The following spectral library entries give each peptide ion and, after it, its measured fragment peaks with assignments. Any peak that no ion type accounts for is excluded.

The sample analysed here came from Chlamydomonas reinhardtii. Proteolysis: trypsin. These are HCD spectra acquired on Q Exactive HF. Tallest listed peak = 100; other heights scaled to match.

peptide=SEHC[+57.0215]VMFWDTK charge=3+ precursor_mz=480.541
102.055   4 = Imm-E
104.053   32 = Imm-M
110.072   31 = Imm-H
120.081   100 = Imm-F
129.102   30 = y(1)-H2O+
130.086   5 = y(1)-NH3+
147.113   13 = y(1)+
159.092   17 = Imm-W
230.150   6 = y(2)-H2O+
248.160   25 = y(2)+
266.625   4 = y(4)-NH3++
302.113   4 = internal WD
306.159   4 = internal FW-CO
334.154   5 = internal FW
354.139   5 = b(3)+
363.186   13 = y(3)+
514.170   12 = b(4)+
549.265   15 = y(4)+
613.239   9 = b(5)+
696.336   14 = y(5)+
Conf.: 99%

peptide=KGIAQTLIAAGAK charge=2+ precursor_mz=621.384
129.102   100 = y(1)-H2O+
130.086   32 = y(1)-NH3+
147.113   63 = y(1)+
169.097   18 = b(2)-NH3+
186.123   13 = b(2)+
218.149   22 = y(2)+
275.171   23 = y(3)+
299.207   21 = b(3)+
346.209   26 = y(4)+
370.245   18 = b(4)+
417.246   34 = y(5)+
530.325   13 = y(6)+
643.411   19 = y(7)+
744.459   20 = y(8)+
872.515   17 = y(9)+
943.560   36 = y(10)+
1113.650   30 = y(12)+
Conf.: 99%

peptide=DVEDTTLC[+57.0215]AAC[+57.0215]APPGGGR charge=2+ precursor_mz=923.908
175.120   6 = y(1)+
187.107   23 = a(2)+
215.103   18 = b(2)+
245.078   7 = internal ED
289.158   7 = y(3)+
443.236   14 = y(5)+
523.262   7 = y(6)-NH3+
540.289   100 = y(6)+
611.326   25 = y(7)+
771.353   23 = y(8)+
842.388   19 = y(9)+
913.427   20 = y(10)+
1073.454   26 = y(11)+
1186.554   12 = y(12)+
Conf.: 99%

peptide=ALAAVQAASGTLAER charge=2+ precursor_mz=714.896
101.072   19 = Imm-Q
157.134   38 = a(2)+
175.119   51 = y(1)+
185.129   43 = b(2)+
242.150   16 = internal AAV
256.166   100 = b(3)+
299.206   20 = a(4)+
327.201   67 = b(4)+
733.385   22 = y(7)+
804.416   43 = y(8)+
875.451   52 = y(9)+
1003.509   81 = y(10)+
1102.588   20 = y(11)+
Conf.: 99%